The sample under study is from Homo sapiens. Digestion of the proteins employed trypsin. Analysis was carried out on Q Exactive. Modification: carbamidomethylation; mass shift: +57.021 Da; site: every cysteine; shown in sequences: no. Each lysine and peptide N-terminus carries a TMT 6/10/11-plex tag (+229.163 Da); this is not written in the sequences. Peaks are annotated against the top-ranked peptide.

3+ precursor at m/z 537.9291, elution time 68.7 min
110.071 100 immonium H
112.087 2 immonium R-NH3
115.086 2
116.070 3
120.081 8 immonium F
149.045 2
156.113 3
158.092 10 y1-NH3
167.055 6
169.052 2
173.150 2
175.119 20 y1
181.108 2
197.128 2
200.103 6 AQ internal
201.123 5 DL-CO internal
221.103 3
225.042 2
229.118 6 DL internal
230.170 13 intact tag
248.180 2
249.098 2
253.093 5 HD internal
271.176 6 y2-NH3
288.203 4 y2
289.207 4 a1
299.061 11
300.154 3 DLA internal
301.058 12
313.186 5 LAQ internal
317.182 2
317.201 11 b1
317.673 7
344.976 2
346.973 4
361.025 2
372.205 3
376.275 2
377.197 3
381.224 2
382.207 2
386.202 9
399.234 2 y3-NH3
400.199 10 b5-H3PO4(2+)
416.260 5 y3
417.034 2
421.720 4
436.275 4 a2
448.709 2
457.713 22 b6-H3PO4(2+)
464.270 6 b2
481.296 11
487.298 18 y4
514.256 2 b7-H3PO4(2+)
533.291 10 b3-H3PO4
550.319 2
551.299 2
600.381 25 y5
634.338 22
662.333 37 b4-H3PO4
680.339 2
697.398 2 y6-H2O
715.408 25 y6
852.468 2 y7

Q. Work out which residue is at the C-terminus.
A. R = arginine.

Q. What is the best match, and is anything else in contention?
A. SFS(ph)EHDLAQLR
Probability correct: 0.99

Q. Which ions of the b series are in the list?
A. b1 and b2.